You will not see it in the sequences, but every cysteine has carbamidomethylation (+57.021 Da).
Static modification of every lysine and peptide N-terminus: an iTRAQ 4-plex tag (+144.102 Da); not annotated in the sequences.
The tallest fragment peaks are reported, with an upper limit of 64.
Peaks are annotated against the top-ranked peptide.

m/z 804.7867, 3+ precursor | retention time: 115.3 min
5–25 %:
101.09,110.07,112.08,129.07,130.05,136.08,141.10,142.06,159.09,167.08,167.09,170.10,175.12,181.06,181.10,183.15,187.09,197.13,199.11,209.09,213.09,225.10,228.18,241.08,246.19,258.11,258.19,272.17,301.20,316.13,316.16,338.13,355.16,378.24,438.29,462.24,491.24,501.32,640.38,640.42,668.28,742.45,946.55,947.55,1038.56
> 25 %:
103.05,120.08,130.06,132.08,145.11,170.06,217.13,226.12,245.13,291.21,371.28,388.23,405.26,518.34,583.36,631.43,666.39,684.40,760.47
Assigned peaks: {"y1": 291.21, "y2": 405.26, "y3": 518.34, "y4": 631.43, "y5": 760.47, "y6": 946.55, "b1": 258.19, "b2": 371.28, "b4": 583.36, "b5": 684.40, "b8": 1038.56, "y2-NH3": 388.23, "y3-NH3": 501.32, "y5-H2O": 742.45, "b5-H2O": 666.39, "internal TP-H2O": 181.10, "internal TP": 199.11, "internal PD": 213.09, "internal PF-CO": 217.13, "internal PQ": 226.12, "internal PF": 245.13, "internal QE": 258.11, "internal WE": 316.13, "internal PFA": 316.16, "internal PQE": 355.16, "internal PDTPQE": 668.28, "F immonium": 120.08, "W immonium": 159.09, "cleaved tag": 145.11, "y6 M+1": 947.55}
Candidate: ILPDTPQEPFALWEILNK (confidence 0.99)
Chemical formula: C109[13C]6H178N24[15N]2O30
Calculated monoisotopic mass: 2411.3344 Da
Cleavages seen: 11 of 17
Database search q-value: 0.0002

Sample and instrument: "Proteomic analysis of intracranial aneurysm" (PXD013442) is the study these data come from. The sample was obtained from Homo sapiens. Sample details: material: brain vessel tissue; groups in itraq mix: control and three intracranial aneurysm subgroups (pooled). The proteins were cleaved with trypsin. Instrument: LTQ Orbitrap; fragmentation: HCD.